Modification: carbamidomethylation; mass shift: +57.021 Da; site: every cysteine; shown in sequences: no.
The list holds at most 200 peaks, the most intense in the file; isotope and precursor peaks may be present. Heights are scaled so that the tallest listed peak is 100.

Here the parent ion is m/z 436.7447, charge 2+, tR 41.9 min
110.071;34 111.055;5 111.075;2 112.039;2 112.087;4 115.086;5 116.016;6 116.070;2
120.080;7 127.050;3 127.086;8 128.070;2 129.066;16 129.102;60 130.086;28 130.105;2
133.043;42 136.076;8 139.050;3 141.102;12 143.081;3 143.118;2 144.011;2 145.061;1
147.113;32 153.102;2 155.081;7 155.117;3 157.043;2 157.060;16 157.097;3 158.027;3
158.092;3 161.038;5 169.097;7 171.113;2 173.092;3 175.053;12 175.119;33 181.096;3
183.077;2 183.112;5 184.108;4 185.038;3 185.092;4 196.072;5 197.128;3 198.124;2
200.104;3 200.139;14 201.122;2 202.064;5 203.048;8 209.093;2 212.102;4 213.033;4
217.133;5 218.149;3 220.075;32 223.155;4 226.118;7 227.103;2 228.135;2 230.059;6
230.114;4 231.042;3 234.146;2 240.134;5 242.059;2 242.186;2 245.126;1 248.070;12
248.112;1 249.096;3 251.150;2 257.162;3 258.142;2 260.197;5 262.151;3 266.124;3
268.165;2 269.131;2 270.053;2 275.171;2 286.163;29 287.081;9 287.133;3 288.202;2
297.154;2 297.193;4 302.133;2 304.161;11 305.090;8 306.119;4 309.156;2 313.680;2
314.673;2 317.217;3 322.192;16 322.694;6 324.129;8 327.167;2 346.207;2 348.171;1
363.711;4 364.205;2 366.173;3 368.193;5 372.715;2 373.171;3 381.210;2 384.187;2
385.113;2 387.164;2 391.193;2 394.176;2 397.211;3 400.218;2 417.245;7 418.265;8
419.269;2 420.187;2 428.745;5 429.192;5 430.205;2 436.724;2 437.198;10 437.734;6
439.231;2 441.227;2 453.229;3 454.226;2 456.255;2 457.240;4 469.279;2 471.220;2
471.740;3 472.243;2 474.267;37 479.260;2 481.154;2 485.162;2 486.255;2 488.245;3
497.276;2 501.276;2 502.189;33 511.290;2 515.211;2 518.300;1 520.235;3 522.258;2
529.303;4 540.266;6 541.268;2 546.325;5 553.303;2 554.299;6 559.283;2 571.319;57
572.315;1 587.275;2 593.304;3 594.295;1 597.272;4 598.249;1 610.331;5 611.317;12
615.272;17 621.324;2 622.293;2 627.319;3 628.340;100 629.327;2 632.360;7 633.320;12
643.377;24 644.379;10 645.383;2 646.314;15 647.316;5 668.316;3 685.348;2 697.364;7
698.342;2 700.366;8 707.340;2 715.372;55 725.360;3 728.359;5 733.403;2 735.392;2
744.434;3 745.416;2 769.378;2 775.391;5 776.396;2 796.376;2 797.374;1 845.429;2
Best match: GATPQTGLK (high, 90%)
Modified residues: none | Precursor mass error: -1.7 ppm | Matched intensity: 19% | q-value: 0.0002 | Protein's organism: Mus musculus | Observed mass: 871.475 Da
Labelled peaks:
b2-H2O	111.055
b2	129.066
y1-H2O	129.102
y1-NH3	130.086
y1-H2O M+1	130.105
y1	147.113
y4-NH3²⁺	201.122
b3-H2O	212.102
b3	230.114
y2-H2O	242.186
y2	260.197
b4-H2O	309.156
y6-NH3²⁺	313.680
y3	317.217
y6²⁺	322.192
y6²⁺ M+1	322.694
b4	327.167
y7-H2O²⁺	363.711
y7-NH3²⁺	364.205
y7²⁺	372.715
y4	418.265
y4 M+1	419.269
y5-NH3	529.303
y5	546.325
y6	643.377
y6 M+1	644.379
y6 M+2	645.383

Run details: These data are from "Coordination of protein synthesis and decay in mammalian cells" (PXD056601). Sample source (organism): Mus musculus. For digestion, trypsin was used. MS2 spectra: HCD, acquired on Orbitrap Exploris 480.